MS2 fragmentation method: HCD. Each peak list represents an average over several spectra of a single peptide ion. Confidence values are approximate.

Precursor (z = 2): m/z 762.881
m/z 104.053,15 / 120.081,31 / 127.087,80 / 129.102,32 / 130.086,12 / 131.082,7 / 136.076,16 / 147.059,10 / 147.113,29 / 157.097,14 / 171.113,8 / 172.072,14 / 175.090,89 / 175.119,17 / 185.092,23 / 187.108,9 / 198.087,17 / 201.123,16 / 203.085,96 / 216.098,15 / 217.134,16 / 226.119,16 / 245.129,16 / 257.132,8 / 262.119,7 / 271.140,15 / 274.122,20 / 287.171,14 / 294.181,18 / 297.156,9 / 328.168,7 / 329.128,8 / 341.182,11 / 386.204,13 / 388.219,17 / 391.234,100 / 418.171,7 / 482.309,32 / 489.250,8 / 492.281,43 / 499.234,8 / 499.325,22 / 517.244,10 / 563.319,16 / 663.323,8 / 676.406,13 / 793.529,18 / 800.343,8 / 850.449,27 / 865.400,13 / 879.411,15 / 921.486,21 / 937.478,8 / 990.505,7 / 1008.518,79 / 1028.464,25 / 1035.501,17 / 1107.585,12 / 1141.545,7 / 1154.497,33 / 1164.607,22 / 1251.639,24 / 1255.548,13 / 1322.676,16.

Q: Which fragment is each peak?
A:
147.113 → y1 +K
294.181 → y2 +F
391.234 → y3 +P
492.281 → y4 +T
563.319 → y5 +A
676.406 → y6 +L
850.449 → y7 +C[Propionamide]
921.486 → y8 +A
1008.518 → y9 +S
1107.585 → y10 +V
1164.607 → y11 +G
1251.639 → y12 +S
1322.676 → y13 +A
203.085 → b2 +AM
274.122 → b3 +A
418.171 → b5 +SG
517.244 → b6 +V
129.102 → y1-H2O
130.086 → y1-NH3
990.505 → y9-H2O
499.234 → b6-H2O
175.090 → a2
489.250 → a6
157.097 → int. GV
187.108 → int. VS
198.087 → int. ASG-H2O
216.098 → int. ASG
217.134 → int. PF-CO
245.129 → int. PF
104.053 → immonium M
120.081 → immonium F

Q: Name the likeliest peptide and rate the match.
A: AMASGVSAC[Propionamide]LATPFK
Probability: 0.99

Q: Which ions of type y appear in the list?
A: y1, y2, y3, y4, y5, y6, y7, y8, y9, y10, y11, y12 and y13.

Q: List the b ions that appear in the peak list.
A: b2, b3, b5 and b6.

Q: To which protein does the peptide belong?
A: 3-oxoacyl-[acyl-carrier-protein] synthase 1 (fabB, P0A953), residues 137 to 151.

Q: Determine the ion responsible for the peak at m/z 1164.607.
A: m/z 1164.607 is due to y11, that is, the last 11 residues (GVSACLATPFK), charge 1+.